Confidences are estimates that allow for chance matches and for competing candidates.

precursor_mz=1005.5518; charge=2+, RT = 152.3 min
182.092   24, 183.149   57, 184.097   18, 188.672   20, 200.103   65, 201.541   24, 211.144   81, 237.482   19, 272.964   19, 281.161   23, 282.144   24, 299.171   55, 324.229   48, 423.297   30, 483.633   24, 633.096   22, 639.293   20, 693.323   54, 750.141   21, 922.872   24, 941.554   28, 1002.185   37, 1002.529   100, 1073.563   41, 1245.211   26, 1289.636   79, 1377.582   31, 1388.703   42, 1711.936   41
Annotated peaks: 693.323 is y7; 1002.529 is y10 +PIV; 1073.563 is y11 +A; 1289.636 is y13 +SE; 1388.703 is y14 +V; 1711.936 is y17 +PLL; 200.103 is b2 +QA; 299.171 is b3 +V; 182.092 is b2-H2O; 281.161 is b3-H2O; 282.144 is b3-NH3; 183.149 is PL-CO internal; 211.144 is PL internal; 324.229 is PLL internal; 423.297 is VPLL internal
Leading candidate: QAVPLLVSEAPIVGTGMEAK
How sure: probable
Lower-ranked matches: n/a
Calculated monoisotopic mass: 2009.0867 Da; Precursor error: +1.2 ppm; Backbone bonds with an ion: 7 of 19; Organism: Chlorobaculum tepidum; Measured neutral mass: 2009.089 Da; Order taken from the database: Q1-A2, P4-L6, S8-E9, P11-V13, G14-K20

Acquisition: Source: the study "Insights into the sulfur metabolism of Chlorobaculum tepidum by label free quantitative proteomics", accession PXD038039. The sample is from Chlorobaculum tepidum TLS. Enzyme used for proteolysis: trypsin. MS/MS fragmentation: HCD.